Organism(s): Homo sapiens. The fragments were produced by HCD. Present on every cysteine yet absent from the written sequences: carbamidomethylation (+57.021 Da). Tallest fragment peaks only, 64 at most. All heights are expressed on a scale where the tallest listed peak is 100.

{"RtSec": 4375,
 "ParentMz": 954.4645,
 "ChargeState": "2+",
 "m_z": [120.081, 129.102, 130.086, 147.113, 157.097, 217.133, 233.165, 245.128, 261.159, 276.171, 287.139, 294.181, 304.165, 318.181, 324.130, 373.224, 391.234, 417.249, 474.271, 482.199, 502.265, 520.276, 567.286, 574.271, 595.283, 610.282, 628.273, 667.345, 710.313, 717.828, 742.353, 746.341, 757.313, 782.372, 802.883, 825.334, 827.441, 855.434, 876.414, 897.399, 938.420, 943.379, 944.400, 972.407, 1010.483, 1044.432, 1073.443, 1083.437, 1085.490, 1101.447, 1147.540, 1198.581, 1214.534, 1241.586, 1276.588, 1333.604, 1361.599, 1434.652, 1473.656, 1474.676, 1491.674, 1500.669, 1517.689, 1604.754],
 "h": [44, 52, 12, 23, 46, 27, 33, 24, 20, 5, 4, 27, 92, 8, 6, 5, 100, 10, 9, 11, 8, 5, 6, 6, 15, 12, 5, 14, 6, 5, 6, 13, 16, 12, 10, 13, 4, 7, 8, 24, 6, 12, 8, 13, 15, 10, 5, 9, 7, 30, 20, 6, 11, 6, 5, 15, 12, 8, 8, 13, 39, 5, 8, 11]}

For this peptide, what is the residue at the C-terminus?
The residue is lysine (K).

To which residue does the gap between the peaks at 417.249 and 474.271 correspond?
Taking the difference yields 57.022, in agreement with glycine (G), residue mass 57.021.

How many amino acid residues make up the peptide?
16 residues in total.

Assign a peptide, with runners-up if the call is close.
(+43.01)-IFIGTGEHIDDFEPFK 99%

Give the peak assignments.
| m/z | ion |
|---|---|
| 147.113 | y(1) |
| 294.181 | y(2) |
| 391.234 | y(3) |
| 520.276 | y(4) |
| 667.345 | y(5) |
| 782.372 | y(6) |
| 897.399 | y(7) |
| 1010.483 | y(8) |
| 1147.540 | y(9) |
| 574.271 | y(9)++ |
| 1276.588 | y(10) |
| 1333.604 | y(11) |
| 1434.652 | y(12) |
| 717.828 | y(12)++ |
| 1491.674 | y(13) |
| 746.341 | y(13)++ |
| 1604.754 | y(14) |
| 802.883 | y(14)++ |
| 876.414 | y(15)++ |
| 157.097 | b(1) |
| 304.165 | b(2) |
| 417.249 | b(3) |
| 474.271 | b(4) |
| 1241.586 | b(11) |
| 1517.689 | b(13) |
| 130.086 | y(1)-NH3 |
| 373.224 | y(3)-H2O |
| 502.265 | y(4)-H2O |
| 1473.656 | y(13)-H2O |
| 129.102 | a(1) |
| 276.171 | a(2) |
| 217.133 | int PF-CO |
| 233.165 | int FI-CO |
| 245.128 | int PF |
| 261.159 | int FI |
| 318.181 | int FIG |
| 324.130 | int GEH |
| 120.081 | imm F |

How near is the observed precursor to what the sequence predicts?
Calculated m/z 954.4623 implies an error of +2.3 ppm.